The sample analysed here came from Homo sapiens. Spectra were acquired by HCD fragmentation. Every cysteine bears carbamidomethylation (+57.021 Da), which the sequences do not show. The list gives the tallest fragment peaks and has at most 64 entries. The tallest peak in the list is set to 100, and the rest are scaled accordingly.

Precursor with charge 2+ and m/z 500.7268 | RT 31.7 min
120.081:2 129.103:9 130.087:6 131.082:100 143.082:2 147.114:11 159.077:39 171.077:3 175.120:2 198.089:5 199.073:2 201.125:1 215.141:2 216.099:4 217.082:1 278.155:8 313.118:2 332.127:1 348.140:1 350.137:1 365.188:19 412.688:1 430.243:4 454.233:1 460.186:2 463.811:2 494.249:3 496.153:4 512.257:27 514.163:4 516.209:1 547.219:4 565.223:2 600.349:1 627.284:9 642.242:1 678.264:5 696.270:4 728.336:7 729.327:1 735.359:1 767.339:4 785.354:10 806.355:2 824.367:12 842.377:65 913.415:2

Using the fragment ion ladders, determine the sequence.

Neutral mass 999.439 Da (precursor m/z 500.7268, 2+).

y fragments, read from the C-terminus, starting with one water and one proton (19.018):
y1 147.114: +128.096 = K
y2 278.155: +131.041 = M
y3 365.188: +87.033 = S
y4 512.257: +147.069 = F
y5 627.284: +115.027 = D
y6 728.336: +101.052 = T
y7 785.354: +57.018 = G
y8 842.377: +57.023 = G
y9 913.415: +71.038 = A
Going from the last y ion to the whole peptide (MH+): 87.03 = S

b series | from N-terminus | start H+ (1.007):
b2 159.077: +158.070 = tentatively A + S, or G + T, order unknown
b3 216.099: +57.022 = G

The match is SAGGTDFSMK (calculated mass 999.433 Da).

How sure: firm, 99%
Peak annotations: 120.081 immonium F, 129.103 y1-H2O, 130.087 y1-NH3, 131.082 a2, 147.114 y1, 159.077 b2, 198.089 b3-H2O, 199.073 internal TD-H2O, 216.099 b3, 217.082 internal TD, 278.155 y2, 332.127 internal DFS-H2O, 350.137 internal DFS, 365.188 y3, 412.688 y8-H2O²⁺, 494.249 y4-H2O, 512.257 y4, 627.284 y5, 728.336 y6, 767.339 y7-H2O, 785.354 y7, 824.367 y8-H2O, 842.377 y8, 913.415 y9